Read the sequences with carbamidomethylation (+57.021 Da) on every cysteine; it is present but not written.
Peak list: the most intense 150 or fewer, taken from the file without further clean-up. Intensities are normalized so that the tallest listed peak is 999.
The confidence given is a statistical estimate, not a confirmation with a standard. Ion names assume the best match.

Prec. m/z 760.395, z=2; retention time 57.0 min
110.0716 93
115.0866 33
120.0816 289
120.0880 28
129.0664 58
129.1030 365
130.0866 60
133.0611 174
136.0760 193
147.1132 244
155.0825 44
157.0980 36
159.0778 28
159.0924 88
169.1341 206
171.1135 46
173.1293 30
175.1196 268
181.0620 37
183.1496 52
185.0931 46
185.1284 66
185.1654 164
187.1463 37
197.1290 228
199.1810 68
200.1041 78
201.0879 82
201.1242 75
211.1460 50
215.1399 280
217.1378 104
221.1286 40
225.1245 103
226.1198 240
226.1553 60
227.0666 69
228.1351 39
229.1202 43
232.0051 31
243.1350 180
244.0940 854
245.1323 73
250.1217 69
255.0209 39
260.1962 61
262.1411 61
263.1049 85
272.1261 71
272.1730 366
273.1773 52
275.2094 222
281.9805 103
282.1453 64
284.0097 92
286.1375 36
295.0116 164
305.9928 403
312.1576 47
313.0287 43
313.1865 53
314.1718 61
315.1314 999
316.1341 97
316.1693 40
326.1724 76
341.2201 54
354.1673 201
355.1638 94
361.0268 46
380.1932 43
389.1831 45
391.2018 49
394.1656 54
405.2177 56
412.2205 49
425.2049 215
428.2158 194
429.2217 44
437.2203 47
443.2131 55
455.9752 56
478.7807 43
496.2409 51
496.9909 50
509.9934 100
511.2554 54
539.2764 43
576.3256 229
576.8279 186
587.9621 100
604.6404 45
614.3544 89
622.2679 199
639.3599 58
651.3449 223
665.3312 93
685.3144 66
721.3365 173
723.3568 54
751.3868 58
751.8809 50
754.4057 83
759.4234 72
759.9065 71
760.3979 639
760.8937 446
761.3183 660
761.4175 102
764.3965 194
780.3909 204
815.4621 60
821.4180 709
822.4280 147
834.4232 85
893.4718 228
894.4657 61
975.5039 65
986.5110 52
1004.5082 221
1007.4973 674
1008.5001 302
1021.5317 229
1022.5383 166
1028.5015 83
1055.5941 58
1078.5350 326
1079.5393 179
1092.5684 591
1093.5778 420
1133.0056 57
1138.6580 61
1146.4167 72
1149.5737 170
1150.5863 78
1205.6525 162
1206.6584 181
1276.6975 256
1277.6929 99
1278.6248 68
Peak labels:
315.1314  b3
244.0940  b2
760.3979  parent(2+)
1092.5684  y9
760.8937  parent(2+)+i
1093.5778  y9+i
129.1030  y1-18
120.0816  immonium F
1276.6975  y11
147.1132  y1
1021.5317  y8
893.4718  y7
651.3449  y5
275.2094  y2
1004.5082  y8-17
780.3909  y6
428.2158  b4
1206.6584  y10+i
1022.5383  y8+i
1205.6525  y10
1277.6929  y11+i
316.1341  b3+i
227.0666  b2-17
130.0866  y1-17
751.3868  parent-18(2+)
723.3568  b7-17
313.1865  internal QAL
429.2217  b4+i
Candidate sequences:
#1 DQALAQLEFNDKK | 0.99
Chemical formula: C66H106N18O23 | Calculated mass: 1518.7678 Da | Source protein: Large ribosomal subunit protein uL22m (MRPL22, Q9NWU5) | Residues: 94-106 | Observed mass: 1518.775 Da | Stretches of unproven order: D1-Q2, F9-D11

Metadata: Organism(s): Homo sapiens. Dissociation method: HCD.